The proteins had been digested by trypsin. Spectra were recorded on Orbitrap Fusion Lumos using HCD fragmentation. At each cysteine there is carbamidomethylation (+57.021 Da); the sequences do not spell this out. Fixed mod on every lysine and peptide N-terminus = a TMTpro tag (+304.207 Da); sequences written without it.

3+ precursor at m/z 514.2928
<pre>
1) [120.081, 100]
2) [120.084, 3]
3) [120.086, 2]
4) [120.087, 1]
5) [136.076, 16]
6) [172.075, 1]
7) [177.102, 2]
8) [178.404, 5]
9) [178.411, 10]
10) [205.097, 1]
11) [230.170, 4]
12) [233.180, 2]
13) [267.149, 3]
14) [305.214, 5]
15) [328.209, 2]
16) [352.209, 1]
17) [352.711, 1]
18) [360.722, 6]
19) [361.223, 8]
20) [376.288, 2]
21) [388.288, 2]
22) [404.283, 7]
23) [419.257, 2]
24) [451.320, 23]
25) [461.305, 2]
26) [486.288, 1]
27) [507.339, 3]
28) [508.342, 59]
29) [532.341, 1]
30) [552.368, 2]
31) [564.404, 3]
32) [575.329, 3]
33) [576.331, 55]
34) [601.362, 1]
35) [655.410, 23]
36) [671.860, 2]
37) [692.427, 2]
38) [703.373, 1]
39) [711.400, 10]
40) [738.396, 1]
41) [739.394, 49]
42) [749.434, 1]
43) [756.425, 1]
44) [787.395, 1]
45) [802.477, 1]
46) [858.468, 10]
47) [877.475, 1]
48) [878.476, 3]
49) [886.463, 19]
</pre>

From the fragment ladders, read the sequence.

The 3+ precursor ion, m/z 514.2928, has neutral mass 1539.857 Da.

The y ladder begins at 19.018 (water plus a proton) and is read from the C-terminus:
y1 451.320: +432.302 = K(+304.21)
y2 508.342: +57.022 = G
y3 655.410: +147.068 = F
y4 802.477: +147.067 = F
Beyond the last y ion, up to the whole peptide (MH+): 738.39 = an open gap

In the b series, reading runs from the N-terminus and begins at a proton (1.007):
b1 404.283: +403.276 = V with the terminal +304.21
b2 461.305: +57.022 = G
b3 576.331: +115.026 = D
b4 739.394: +163.063 = Y
b5 886.463: +147.069 = F
The last b ion falls 636.39 short of MH+ minus water, which corresponds to an open gap

Calculated mass 1539.858 Da; matched peptide VGDYFFGK.

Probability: 0.99
Assignments: 120.081 is imm F | 508.342 is y2 | 576.331 is b3 | 739.394 is b4 | 451.320 is y1 | 655.410 is y3 | 886.463 is b5 | 136.076 is imm Y | 711.400 is a4 | 858.468 is a5 | 404.283 is b1 | 305.214 is intact tag | 461.305 is b2 | 376.288 is a1 | 177.102 is int FG-CO | 328.209 is y3²⁺ | 205.097 is int FG | 802.477 is y4